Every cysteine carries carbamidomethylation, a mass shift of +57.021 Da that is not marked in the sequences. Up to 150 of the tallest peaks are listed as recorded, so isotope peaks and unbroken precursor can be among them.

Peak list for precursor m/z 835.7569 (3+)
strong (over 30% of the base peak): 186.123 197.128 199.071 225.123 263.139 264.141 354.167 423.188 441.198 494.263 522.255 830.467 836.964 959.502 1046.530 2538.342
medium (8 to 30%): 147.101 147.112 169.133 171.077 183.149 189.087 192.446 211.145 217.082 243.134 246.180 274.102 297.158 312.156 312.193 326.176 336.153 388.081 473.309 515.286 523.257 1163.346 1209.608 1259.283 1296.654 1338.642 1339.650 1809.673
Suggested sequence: (-17.03)-QLESVLSEGKIEYSEDLENLVK
Assignment confidence: near certain
Modified residues: cyclisation to pyroglutamate on the N-terminus
Precursor error: -1.8 ppm
Intensity explained: 65%
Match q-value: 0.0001
From protein: Virulence protein SSD1 (MMYC01_205746, A0A175W0S7)
Position in protein: 1078-1099
Taxon: Madurella mycetomatis
Residues the ladder does not order: Q1-L2, V5-I11, D16-E18, N19-L20
Ion assignments: [(423.19, "b4-H2O"), (197.13, "a2"), (199.07, "int(ES-H2O)"), (225.12, "b2"), (354.17, "b3"), (522.26, "b5-H2O"), (830.47, "y7"), (441.20, "b4"), (1046.53, "y9"), (186.12, "int(GK)"), (959.50, "y8"), (1338.64, "y11"), (1339.65, "y11 13C"), (274.10, "int(SEG)"), (1296.65, "b12"), (1209.61, "y10"), (523.26, "b5-H2O 13C"), (217.08, "int(ES)"), (189.09, "int(ES-CO)"), (473.31, "y4"), (326.18, "a3"), (336.15, "b3-H2O"), (246.18, "y2"), (243.13, "int(LE)"), (147.11, "y1")]

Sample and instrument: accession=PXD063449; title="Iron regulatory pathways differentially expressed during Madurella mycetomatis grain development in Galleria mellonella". The analysed material came from Madurella mycetomatis. Experimental condition: strain: MM55; material: mycelia; treatment: iron limitation; time: 7 days; medium: iron-deplete yeast nitrogen base with glucose and glutamine, pH 6.5; extract: SDS lysate, FASP tryptic digest. Protein digestion was performed with trypsin. Acquisition: HCD on Q Exactive.